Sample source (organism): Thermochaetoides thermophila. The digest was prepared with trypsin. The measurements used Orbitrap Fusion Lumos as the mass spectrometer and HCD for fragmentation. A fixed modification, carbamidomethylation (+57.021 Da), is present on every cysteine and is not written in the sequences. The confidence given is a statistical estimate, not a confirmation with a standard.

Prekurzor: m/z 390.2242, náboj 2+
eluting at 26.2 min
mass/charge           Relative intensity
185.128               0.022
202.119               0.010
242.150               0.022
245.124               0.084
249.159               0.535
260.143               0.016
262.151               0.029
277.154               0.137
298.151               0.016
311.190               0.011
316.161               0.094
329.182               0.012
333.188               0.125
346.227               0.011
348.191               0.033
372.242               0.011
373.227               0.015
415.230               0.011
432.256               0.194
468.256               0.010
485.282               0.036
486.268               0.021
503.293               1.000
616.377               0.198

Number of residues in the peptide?
Residues: 7.

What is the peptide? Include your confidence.
YLAVASR
How sure: secure, 99%

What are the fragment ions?
185.128 [internal LA], 242.150 [internal AVA], 245.124 [y2-NH3], 249.159 [a2], 262.151 [y2], 277.154 [b2], 316.161 [y3-NH3], 329.182 [internal AVAS], 333.188 [y3], 348.191 [b3], 415.230 [y4-NH3], 432.256 [y4], 485.282 [y5-H2O], 486.268 [y5-NH3], 503.293 [y5], 616.377 [y6]

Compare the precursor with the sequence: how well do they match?
The computed m/z is 390.2241; the error is therefore +0.1 ppm.

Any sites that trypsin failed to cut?
None were missed.